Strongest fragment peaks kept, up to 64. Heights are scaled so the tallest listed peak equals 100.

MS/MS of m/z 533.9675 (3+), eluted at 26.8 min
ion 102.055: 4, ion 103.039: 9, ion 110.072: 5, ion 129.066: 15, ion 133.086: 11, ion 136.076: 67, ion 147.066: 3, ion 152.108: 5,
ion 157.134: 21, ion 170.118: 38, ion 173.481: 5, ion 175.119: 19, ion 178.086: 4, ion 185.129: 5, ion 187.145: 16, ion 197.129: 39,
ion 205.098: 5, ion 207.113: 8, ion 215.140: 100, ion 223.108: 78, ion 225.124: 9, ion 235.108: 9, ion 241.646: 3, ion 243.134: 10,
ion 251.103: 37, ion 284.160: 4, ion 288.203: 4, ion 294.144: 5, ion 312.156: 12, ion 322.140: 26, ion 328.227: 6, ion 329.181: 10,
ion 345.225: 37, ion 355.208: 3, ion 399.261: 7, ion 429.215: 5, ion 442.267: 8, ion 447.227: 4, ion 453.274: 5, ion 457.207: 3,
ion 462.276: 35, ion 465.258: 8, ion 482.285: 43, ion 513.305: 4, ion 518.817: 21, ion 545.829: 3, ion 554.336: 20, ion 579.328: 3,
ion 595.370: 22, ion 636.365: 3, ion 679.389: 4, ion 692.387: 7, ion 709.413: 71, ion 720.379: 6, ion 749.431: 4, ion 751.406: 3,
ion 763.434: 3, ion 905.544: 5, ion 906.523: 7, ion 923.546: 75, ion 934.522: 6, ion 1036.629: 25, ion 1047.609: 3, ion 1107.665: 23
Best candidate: EISYAIK(hib)NIHGIR - very likely
Chemical formula: C72H118N20O21 | Monoisotopic mass: 1598.8780 Da | Explained intensity: 80% | Bonds covered: 10 of 12 | Precursor neutral mass: 1598.881 Da
Fragment matches:
a(1): 102.055
H immonium: 110.072
Y immonium: 136.076
internal AI-CO: 157.134
y(1): 175.119
internal AI: 185.129
internal YA-CO: 207.113
a(2): 215.140
internal SY-CO: 223.108
b(2)-H2O: 225.124
internal YA: 235.108
y(4)²⁺: 241.646
b(2): 243.134
internal SY: 251.103
y(2): 288.203
b(3)-H2O: 312.156
internal SYA: 322.140
internal K(hib)N: 329.181
y(3): 345.225
y(6)²⁺: 355.208
internal AIK(hib): 399.261
internal IK(hib)N: 442.267
y(7)²⁺: 462.276
y(4)-NH3: 465.258
y(4): 482.285
internal AIK(hib)N: 513.305
y(8)²⁺: 518.817
y(9)-NH3²⁺: 545.829
y(9)²⁺: 554.336
internal K(hib)NIH: 579.328
y(5): 595.370
y(11)²⁺: 679.389
y(6)-NH3: 692.387
y(6): 709.413
y(7)-NH3: 906.523
y(7): 923.546
y(8): 1036.629
y(9): 1107.665

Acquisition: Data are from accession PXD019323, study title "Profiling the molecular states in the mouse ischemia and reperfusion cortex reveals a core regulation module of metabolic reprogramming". Species of origin: Mus musculus. Enzyme: trypsin. Instrument = Q Exactive Plus; fragmentation = HCD.